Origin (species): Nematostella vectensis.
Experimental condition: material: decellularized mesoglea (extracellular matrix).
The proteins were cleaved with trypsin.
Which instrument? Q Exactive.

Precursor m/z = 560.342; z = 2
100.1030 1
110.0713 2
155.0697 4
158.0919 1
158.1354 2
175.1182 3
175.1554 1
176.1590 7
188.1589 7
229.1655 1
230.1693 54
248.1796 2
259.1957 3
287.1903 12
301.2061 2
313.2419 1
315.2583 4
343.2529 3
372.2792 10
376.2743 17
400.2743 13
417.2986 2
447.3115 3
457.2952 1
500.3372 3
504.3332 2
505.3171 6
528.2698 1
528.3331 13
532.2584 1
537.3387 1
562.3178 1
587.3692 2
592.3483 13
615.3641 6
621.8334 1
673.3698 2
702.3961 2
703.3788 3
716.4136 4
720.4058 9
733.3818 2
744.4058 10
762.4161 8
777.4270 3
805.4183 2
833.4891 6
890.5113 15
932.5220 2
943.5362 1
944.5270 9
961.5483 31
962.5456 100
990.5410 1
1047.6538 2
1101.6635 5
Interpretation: [+229.1629]-LGGGTEK[+229.1629] (leaning, 70%); [+229.1629]-AVGTGEK[+229.1629] (doubtful, 20%)
Peak labels under the best match: 230.1693 = tag ion, 376.2743 = y1+, 400.2743 = b2+, 372.2792 = a2+, 744.4058 = b6+, 720.4058 = y5+, 615.3641 = b5+, 505.3171 = y2+, 716.4136 = a6+, 315.2583 = a1+, 703.3788 = y5-NH3+, 777.4270 = y6+, 343.2529 = b1+, 702.3961 = y5-H2O+, 587.3692 = a5+, 457.2952 = b3+